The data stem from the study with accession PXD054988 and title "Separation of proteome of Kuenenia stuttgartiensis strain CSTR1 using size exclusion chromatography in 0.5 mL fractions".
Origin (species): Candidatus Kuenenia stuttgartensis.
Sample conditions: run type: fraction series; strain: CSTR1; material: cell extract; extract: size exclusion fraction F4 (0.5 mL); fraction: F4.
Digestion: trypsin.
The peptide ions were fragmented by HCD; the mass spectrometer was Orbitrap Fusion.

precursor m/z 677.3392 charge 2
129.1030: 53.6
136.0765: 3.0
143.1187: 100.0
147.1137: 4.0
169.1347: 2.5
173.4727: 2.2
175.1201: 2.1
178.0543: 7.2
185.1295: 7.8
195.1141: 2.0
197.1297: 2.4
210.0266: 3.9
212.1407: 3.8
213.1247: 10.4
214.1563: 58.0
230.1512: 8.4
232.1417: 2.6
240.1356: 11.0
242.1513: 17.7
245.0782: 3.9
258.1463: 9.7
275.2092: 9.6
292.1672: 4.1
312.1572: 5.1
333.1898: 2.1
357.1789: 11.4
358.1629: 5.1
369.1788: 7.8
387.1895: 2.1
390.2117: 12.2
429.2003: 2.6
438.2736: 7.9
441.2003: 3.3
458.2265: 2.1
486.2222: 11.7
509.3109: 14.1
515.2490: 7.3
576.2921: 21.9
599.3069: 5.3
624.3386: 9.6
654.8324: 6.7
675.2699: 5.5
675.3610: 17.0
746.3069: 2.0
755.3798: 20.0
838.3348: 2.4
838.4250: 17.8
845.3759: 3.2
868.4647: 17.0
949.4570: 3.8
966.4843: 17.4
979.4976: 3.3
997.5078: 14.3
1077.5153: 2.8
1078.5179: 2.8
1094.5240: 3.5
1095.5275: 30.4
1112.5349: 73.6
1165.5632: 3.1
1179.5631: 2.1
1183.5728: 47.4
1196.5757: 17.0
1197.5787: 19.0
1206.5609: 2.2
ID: [Carbamidomethyl]-LADELMDAYKK
Chance of being right: 0.70
Peak annotations: 143.1187 a1 | 1112.5349 y9 | 214.1563 a2 | 129.1030 y1-H2O | 1183.5728 y10 | 755.3798 y6 | 242.1513 b2 | 868.4647 y7 | 997.5078 y8 | 509.3109 y4 | 486.2222 b4 | 357.1789 b3 | 624.3386 y5 | 275.2092 y2 | 438.2736 y3 | 599.3069 b5 | 358.1629 internal-DEL | 292.1672 internal-YK | 147.1137 y1 | 245.0782 internal-DE | 1094.5240 y9-H2O | 979.4976 y8-H2O | 845.3759 b7 | 1165.5632 y10-H2O | 136.0765 Imm-Y | 429.2003 internal-ADEL | 458.2265 a4